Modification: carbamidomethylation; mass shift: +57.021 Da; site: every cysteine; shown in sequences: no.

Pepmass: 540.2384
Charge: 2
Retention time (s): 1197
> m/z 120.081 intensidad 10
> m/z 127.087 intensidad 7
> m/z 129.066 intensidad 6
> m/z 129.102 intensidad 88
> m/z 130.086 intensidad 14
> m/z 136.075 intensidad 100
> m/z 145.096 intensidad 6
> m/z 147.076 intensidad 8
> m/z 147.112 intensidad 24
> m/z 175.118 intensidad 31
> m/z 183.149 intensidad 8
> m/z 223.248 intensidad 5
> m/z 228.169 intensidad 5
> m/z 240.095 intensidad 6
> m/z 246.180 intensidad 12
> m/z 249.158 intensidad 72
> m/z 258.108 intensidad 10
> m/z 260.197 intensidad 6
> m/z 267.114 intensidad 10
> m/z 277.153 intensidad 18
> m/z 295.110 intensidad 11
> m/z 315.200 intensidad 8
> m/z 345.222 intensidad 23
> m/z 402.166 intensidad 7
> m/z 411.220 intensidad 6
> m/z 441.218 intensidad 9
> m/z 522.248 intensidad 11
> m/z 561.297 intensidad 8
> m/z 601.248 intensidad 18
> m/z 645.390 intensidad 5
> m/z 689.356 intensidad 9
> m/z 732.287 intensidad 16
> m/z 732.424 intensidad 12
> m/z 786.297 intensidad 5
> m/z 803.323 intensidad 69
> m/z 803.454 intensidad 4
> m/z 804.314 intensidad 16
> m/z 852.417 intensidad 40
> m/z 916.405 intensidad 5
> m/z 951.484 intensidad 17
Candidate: YIAMCHER
Estimated confidence: 99%
Other candidates: none close
Modified residues: only the fixed ones; Molecular formula: C45H70N14O13S2; Calculated mass: 1078.4688 Da; Precursor mass error: -6.1 ppm; Matched intensity: 47%; Bond coverage: 6 of 7; Organism: Mus musculus; Precursor neutral mass: 1078.462 Da; Residues the ladder does not order: H6-E7
Assignments: {"136.075": "immonium Y", "175.118": "y1", "249.158": "a2", "277.153": "b2", "402.166": "y6 2+", "441.218": "y3", "601.248": "y4", "732.287": "y5", "786.297": "y6-NH3", "803.323": "y6", "916.405": "y7"}

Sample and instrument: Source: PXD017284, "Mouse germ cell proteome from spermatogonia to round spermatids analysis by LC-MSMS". Material from Mus musculus was analysed. Experimental condition: material: male germ cells; fraction: fraction 2. The protein sample was treated with trypsin for digestion. Instrument = Q Exactive HF; fragmentation = HCD.